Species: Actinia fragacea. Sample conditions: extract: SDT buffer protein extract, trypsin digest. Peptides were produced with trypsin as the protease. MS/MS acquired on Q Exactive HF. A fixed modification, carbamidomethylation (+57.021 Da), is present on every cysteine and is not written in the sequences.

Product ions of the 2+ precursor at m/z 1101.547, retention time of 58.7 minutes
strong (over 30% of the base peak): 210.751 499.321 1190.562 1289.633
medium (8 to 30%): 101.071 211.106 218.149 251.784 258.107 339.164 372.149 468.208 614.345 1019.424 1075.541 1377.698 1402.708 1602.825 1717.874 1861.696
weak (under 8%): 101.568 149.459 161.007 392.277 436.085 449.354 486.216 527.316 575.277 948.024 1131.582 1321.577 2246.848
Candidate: EVQENSLLVDCSTIDPAIAK
Estimated confidence: 90%
Calculated mass: 2201.0886 Da
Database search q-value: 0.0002
Source protein: 3-hydroxyisobutyrate dehydrogenase (LOC116288581, A0A6P8H7F7)
Position in protein: 115-134
Peak annotations: 101.071 immonium Q, 211.106 b2-H2O, 218.149 y2, 258.107 int(QE), 339.164 b3-H2O, 372.149 int(QEN), 468.208 b4-H2O, 486.216 b4, 499.321 y5, 614.345 y6, 1075.541 y10, 1190.562 y11, 1289.633 y12, 1402.708 y13, 1602.825 y15